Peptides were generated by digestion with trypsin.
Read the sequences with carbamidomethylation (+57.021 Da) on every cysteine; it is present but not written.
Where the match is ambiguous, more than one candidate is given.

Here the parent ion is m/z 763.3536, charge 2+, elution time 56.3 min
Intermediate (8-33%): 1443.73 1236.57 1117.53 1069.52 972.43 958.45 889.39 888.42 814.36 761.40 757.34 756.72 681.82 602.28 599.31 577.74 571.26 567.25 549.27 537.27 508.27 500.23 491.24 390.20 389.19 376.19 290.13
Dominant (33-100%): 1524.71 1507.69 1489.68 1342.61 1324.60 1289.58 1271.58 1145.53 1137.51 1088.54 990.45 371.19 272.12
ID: STTVFTNHAWGSAF (99%)
PTMs: none | Matched intensity: 49% | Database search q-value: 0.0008 | Measured neutral mass: 1524.693 Da | Stretches of unproven order: S1-T3, N7-H8, G11-S12, A13-F14
Peak identities: [(272.12, "b3-H2O"), (290.13, "b3"), (371.19, "b4-H2O"), (389.19, "b4"), (500.23, "FTNH internal"), (567.25, "y5"), (757.34, "y7-H2O"), (888.42, "b8"), (889.39, "y8"), (972.43, "y9-H2O"), (990.45, "y9"), (1117.53, "a10"), (1137.51, "y10"), (1145.53, "b10"), (1236.57, "y11"), (1271.58, "b12-H2O"), (1289.58, "b12"), (1342.61, "b13-H2O")]